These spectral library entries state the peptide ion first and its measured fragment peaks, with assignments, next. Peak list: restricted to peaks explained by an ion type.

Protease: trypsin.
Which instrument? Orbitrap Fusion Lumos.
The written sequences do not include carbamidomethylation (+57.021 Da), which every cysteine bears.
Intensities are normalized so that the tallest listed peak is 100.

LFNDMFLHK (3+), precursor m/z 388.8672
120.080[100] <imm(F)>
129.102[32] <y1-H2O>
130.086[11] <y1-NH3>
147.112[21] <y1>
233.164[17] <a2>
266.161[18] <y2-H2O>
284.171[22] <y2>
377.145[9] <int FND>
394.142[7] <int DMF>
397.255[6] <y3>
398.216[6] <int FLH>
544.324[11] <y4>
Chance of being right: 98%

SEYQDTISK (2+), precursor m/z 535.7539
129.102[15] <y1-H2O>
136.076[43] <imm(Y)>
147.113[18] <y1>
189.087[68] <a2>
217.082[44] <b2>
234.145[29] <y2>
347.229[12] <y3>
448.277[13] <y4>
490.194[11] <b4-H2O>
563.302[37] <y5>
674.334[31] <y6-NH3>
691.360[42] <y6>
854.422[100] <y7>
Chance of being right: 99%

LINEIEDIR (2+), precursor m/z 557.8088
175.119[6] <y1>
199.180[35] <a2>
216.098[2] <int NE-CO>
226.082[2] <int NE-H2O>
227.176[8] <b2>
228.134[2] <int IN>
244.093[5] <int NE>
288.203[38] <y2>
341.219[2] <b3>
357.177[4] <int INE>
403.230[4] <y3>
470.261[2] <b4>
532.272[12] <y4>
645.358[20] <y5>
756.388[2] <y6-H2O>
774.398[16] <y6>
870.428[1] <y7-H2O>
871.415[15] <y7-NH3>
888.440[100] <y7>
984.496[2] <y8-NH3>
1001.524[7] <y8>
Chance of being right: 99%